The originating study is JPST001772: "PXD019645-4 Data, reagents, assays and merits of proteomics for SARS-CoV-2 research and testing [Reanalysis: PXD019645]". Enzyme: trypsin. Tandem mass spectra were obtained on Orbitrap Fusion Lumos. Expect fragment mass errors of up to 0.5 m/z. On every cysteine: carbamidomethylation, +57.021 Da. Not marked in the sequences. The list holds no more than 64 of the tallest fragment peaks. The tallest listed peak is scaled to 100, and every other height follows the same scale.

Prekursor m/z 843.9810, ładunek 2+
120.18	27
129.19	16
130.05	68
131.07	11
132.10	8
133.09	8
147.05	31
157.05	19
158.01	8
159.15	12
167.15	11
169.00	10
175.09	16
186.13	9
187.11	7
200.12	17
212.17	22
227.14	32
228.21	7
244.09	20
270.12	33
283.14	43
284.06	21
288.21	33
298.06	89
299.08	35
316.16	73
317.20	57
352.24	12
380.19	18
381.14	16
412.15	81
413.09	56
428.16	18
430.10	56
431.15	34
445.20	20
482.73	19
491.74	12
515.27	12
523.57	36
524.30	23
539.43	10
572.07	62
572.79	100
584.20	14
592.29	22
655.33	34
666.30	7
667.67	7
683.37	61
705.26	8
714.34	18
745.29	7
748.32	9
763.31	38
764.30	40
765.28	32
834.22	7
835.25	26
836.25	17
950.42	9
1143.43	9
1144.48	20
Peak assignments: 147.05 = y(1), 445.20 = y(4), 592.29 = y(5), 705.26 = y(6), 244.09 = b(2), 584.20 = b(6), 683.37 = b(7), 491.74 = b(10)(2+), 129.19 = y(1)-H2O, 428.16 = y(4)-NH3, 227.14 = b(2)-NH3, 380.19 = b(4)-H2O, 666.30 = b(7)-NH3, 655.33 = a(7), 835.25 = precursor-H2O(2+), 120.18 = immonium F
First choice: SRPGSVVPTTLFQGIK
Posterior probability: 0.99
Modifications: none; Calculated mass: 1685.9465 Da; Mass error: +0.6 ppm; Matched intensity: 21%; Observed mass: 1685.947 Da; Order not fixed by the main ion series: S1-R2, P3-V6, P8-T10, Q13-I15